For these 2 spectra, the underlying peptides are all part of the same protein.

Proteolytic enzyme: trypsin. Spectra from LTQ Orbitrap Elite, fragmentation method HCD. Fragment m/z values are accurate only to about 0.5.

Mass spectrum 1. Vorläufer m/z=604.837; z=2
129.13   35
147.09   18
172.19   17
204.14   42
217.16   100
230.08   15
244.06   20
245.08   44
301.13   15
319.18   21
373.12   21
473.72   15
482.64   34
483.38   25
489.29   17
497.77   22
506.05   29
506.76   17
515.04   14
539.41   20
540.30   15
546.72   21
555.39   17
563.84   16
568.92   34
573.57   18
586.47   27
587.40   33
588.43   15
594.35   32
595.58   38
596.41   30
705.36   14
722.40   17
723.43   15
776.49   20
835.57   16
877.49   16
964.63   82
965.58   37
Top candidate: MISTSTVSVRK [confident, 99%]
Interpreted peaks: y1-H2O (129.13), y1 (147.09), a2 (217.16), b2 (245.08), y9++ (482.64), y4 (489.29), y10++ (539.41), precursor-H2O++ (595.58), y7 (776.49), y8 (877.49), y9 (964.63), y9 iso1 (965.58)

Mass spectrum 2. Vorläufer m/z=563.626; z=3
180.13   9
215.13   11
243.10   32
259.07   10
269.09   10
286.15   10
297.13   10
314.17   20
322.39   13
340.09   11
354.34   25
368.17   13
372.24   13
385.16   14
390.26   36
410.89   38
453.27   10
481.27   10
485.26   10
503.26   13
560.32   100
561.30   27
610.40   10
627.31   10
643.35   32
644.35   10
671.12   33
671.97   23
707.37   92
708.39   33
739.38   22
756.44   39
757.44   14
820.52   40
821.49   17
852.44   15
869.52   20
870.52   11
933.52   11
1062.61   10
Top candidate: AGNAALEEIIM(ox)GINTR [confident, 99%]
Interpreted peaks: a3 (215.13), b3 (243.10), y2-NH3 (259.07), a4 (286.15), b4-NH3 (297.13), b4 (314.17), y6++ (354.34), b5-NH3 (368.17), y3-H2O (372.24), b5 (385.16), y3 (390.26), y7++ (410.89), b6-NH3 (481.27), y4-H2O (485.26), y4 (503.26), y5 (560.32), y5 iso1 (561.30), b7-NH3 (610.40), b7 (627.31), y6 (707.37), y6 iso1 (708.39), b8-NH3 (739.38), b8 (756.44), b8 iso1 (757.44), y7 (820.52), y7 iso1 (821.49), b9-NH3 (852.44), b9 (869.52), b9 iso1 (870.52), y8 (933.52), y9 (1062.61)

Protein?
2-isopropylmalate synthase (leuA, B8I1T7, Ruminiclostridium cellulolyticum).

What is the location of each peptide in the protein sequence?
AGNAALEEIIMGINTR (236-251), MISTSTVSVRK (402-412).

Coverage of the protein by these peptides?
covered=27; length=508 residues; coverage=5%